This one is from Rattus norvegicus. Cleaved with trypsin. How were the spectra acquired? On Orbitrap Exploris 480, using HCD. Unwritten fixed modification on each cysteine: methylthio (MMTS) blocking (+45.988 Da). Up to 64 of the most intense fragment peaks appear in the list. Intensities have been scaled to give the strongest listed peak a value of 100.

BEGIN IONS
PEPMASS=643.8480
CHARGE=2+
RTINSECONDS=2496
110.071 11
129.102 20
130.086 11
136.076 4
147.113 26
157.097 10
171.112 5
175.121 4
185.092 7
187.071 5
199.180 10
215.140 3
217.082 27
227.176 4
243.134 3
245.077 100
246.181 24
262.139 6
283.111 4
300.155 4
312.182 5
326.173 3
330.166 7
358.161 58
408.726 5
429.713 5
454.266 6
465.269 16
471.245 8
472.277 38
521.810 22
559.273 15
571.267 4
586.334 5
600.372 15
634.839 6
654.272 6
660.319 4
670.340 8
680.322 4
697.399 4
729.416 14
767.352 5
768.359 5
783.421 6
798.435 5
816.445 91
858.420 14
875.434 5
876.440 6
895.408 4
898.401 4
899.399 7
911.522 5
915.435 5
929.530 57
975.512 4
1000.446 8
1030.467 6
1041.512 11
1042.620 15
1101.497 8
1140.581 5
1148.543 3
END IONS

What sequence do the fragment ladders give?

At charge 2+, a precursor m/z of 643.8480 gives a neutral mass of 1285.681 Da.

In the y series, reading runs from the C-terminus and begins at water plus a proton (19.018):
y1 147.113: +128.095 = K
y2 246.181: +99.068 = V
y4 472.277: +226.096 = perhaps E + P (order unknown)
y5 600.372: +128.095 = K
y6 729.416: +129.044 = E
y7 816.445: +87.029 = S
y8 929.530: +113.085 = L/I
y9 1042.620: +113.090 = L/I
Final y -> MH+: 244.07 = perhaps D + E, or M(+15.99) + P (order unknown)

Stepping through the b ions from the N-terminus, beginning from a proton (1.007):
b2 245.077: +244.070 = perhaps D + E, or M(+15.99) + P (order unknown)
b3 358.161: +113.084 = L/I
b4 471.245: +113.084 = L/I
b(n) 1041.512: +570.267 = a stretch that the mass alone does not identify
b(n) 1140.581: +99.069 = V
MH+ minus water minus the last b ion: 128.10 = K

Partial sequence: [gap 244.070]LLSEK[gap 226.096]VK. Leu and Ile weigh the same, so both are written L.

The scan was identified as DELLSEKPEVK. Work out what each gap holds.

Gap 244.070 -> DE (244.070)
Gap 226.096 -> PE (226.095)
Calculated mass 1285.677 Da; observed 1285.681 Da.

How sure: near certain, 99%
Peak identities:
245.077  b2
816.445  y7
358.161  b3
929.530  y8
472.277  y4
217.082  a2
147.113  y1
246.181  y2
521.810  y9 2+
129.102  y1-H2O
465.269  y8 2+
600.372  y5
1042.620  y9
729.416  y6
1041.512  b9
130.086  y1-NH3
199.180  LL-CO internal
471.245  b4
330.166  a3
634.839  prec-H2O 2+
454.266  y4-H2O
1140.581  b10
408.726  y7 2+
798.435  y7-H2O
586.334  y10 2+
911.522  y8-H2O
227.176  LL internal
326.173  PEV internal
215.140  EL-CO internal
243.134  EL internal